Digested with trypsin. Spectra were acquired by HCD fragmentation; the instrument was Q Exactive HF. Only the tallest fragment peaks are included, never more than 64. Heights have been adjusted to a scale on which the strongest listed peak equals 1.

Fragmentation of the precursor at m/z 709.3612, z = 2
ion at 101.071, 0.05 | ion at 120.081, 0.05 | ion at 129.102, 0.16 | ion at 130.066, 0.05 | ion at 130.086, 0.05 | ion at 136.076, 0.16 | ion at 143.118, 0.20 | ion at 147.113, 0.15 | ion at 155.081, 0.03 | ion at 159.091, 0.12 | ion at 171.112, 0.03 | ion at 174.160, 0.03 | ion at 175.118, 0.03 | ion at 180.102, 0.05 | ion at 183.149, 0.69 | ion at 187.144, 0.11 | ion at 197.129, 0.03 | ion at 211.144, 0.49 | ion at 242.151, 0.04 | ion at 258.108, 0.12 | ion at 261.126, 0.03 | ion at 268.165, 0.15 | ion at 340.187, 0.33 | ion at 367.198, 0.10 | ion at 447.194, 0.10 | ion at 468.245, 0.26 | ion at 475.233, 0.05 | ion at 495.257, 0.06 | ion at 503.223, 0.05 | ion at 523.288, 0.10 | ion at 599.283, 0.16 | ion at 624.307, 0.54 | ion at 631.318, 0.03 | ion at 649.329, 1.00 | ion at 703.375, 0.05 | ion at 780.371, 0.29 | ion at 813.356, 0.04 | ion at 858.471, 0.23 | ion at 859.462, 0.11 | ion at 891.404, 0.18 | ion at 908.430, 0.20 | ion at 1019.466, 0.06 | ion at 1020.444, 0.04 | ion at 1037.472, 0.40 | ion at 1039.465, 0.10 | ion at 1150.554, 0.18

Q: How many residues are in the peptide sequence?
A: A total of 14 residues.

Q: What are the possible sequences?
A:
1) GLPLEQMPGGAGYK, confident

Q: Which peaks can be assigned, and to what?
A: y7 at 649.33, int LP-CO at 183.15, y12(2+) at 624.31, int LP at 211.14, y10 at 1037.47, int PLE at 340.19, y8 at 780.37, int PLEQ at 468.25, y9 at 908.43, a2 at 143.12, y9-NH3 at 891.40, y11 at 1150.55, int PLEQM at 599.28, imm(Y) at 136.08, y1-H2O at 129.10, y1 at 147.11, b3 at 268.17, int EQ at 258.11, y3 at 367.20, y5 at 495.26, y10-H2O at 1019.47, imm(Q) at 101.07, int PGGAGY at 503.22, y1-NH3 at 130.09, y10-NH3 at 1020.44, int PG at 155.08, b2 at 171.11

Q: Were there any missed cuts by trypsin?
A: Zero.

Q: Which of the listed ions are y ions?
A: y1, y3, y5, y7, y8, y9, y10, y11 and y12.

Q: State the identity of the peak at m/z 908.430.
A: The ion y9 gives the peak at m/z 908.430; it corresponds to the last 9 residues (QMPGGAGYK), charge 1+.